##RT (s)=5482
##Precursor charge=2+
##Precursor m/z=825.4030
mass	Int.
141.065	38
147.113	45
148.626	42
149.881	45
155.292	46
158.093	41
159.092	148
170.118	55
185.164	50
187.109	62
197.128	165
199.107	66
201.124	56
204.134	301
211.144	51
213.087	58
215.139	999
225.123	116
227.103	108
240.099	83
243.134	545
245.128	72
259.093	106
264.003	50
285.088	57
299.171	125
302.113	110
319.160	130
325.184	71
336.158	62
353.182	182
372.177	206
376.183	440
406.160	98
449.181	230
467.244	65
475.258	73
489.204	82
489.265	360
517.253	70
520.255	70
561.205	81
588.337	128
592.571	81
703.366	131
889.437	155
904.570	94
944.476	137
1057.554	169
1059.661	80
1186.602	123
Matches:
1. EIIEEFWDVIGDGK (confidence 0.99)
PTMs: none; Calculated monoisotopic mass: 1648.7985 Da; Precursor error: -4.2 ppm; Intensity explained: 63%; Backbone bonds with an ion: 9 of 13; From protein: Inositol-1-monophosphatase (MMYC01_206251, A0A175VXN4); Protein positions: 287-300; Order not fixed by the main ion series: E1-I2, I3-F6
Peak identities: 147.113 -> y1, 159.092 -> Imm-W, 187.109 -> y2-17, 204.134 -> y2, 215.139 -> a2, 225.123 -> b2-18, 243.134 -> b2, 259.093 -> int EE, 302.113 -> int WD, 319.160 -> y3, 372.177 -> int IEE, 376.183 -> y4, 406.160 -> int EEF, 449.181 -> int FWD, 467.244 -> b4-18, 489.265 -> y5, 588.337 -> y6, 703.366 -> y7, 889.437 -> y8

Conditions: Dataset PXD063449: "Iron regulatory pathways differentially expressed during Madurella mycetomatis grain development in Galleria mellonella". Sample source (organism): Madurella mycetomatis. Digestion was done with trypsin. Spectra were acquired by HCD fragmentation; the instrument was Q Exactive.